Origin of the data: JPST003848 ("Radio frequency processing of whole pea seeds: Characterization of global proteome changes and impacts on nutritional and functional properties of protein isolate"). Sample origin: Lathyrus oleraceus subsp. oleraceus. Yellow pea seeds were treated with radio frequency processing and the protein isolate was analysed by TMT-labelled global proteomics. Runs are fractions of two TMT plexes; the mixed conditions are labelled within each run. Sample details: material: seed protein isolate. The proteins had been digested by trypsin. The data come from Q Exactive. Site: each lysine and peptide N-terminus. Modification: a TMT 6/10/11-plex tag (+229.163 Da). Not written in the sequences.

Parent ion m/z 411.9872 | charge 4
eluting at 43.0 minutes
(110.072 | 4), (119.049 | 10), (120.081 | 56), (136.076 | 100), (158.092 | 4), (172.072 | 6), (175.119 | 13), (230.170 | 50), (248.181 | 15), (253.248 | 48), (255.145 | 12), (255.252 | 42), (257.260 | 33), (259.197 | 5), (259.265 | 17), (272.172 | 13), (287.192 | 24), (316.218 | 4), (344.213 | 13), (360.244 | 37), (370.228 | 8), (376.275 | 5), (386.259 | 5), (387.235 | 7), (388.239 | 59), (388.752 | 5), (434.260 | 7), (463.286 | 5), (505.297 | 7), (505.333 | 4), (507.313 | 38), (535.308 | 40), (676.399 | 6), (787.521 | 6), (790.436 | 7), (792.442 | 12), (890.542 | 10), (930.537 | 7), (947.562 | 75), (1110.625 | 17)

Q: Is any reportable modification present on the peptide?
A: No.

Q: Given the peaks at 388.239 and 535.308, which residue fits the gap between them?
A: Here the gap is 147.069, a match for phenylalanine (F) with its residue mass of 147.068.

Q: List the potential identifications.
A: {"GTFYGNFKPR": 0.99}

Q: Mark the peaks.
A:
y(1)	175.12
y(2)	272.17
y(4)^2+	388.75
y(5)	890.54
y(6)	947.56
y(7)	1110.63
b(1)	287.19
b(2)	388.24
b(3)	535.31
y(1)-NH3	158.09
y(2)-NH3	255.15
y(6)-NH3	930.54
b(2)-H2O	370.23
a(1)	259.20
a(2)	360.24
a(3)	507.31
internal GN	172.07
internal FK	505.33
internal GNFK	676.40
F immonium	120.08
Y immonium	136.08
tag ion	230.17

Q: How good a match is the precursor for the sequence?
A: Calculated m/z: 411.9870; error: +0.4 ppm.